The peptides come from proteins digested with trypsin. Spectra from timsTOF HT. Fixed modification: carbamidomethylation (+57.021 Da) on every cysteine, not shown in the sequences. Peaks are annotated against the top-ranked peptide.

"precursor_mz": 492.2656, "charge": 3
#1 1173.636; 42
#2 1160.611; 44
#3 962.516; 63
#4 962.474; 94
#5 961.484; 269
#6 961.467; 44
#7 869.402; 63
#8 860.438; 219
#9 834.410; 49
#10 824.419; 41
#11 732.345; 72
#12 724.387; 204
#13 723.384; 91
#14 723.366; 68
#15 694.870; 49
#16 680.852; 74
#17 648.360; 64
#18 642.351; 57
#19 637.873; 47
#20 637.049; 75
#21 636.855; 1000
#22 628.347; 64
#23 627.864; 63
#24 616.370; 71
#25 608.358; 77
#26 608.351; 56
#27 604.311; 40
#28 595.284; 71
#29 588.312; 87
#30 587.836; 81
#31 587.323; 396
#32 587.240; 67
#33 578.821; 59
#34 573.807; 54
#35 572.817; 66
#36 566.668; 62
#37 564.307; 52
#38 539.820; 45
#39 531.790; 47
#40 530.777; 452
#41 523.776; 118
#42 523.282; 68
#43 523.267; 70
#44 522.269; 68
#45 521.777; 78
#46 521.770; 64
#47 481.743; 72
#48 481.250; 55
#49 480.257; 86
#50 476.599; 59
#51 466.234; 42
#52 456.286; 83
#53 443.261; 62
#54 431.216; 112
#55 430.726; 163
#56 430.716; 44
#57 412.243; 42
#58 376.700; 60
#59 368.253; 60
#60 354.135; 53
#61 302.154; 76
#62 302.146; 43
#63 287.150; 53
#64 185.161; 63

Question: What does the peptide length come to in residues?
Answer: A total of 13 residues.

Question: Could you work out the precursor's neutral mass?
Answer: 1473.775 Da, where the mass equals 3 times (m/z − 1.00728).

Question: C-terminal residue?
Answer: K (lysine).

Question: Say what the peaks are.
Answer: 302.15 (b3), 430.73 (y7^2), 481.25 (y8^2), 521.78 (y9-18^2), 522.27 (y9-17^2), 530.78 (y9^2), 587.32 (y10^2), 608.35 (y5), 627.86 (y11-18^2), 628.35 (y11-17^2), 636.86 (y11^2), 723.38 (y6), 860.44 (y7), 961.48 (y8), 1173.64 (y10)

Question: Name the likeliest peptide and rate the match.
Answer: AMVIVTHDSAFRK
Est. probability: 99%

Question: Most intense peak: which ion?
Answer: The signal at m/z 636.855 corresponds to y11^2, namely the last 11 residues (VIVTHDSAFRK), charge 2+.

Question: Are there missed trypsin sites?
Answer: After R12; 1 in total.

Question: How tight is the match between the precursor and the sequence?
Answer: Error in ppm: -0.8 (calculated m/z 492.2660).

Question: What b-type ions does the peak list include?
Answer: b3.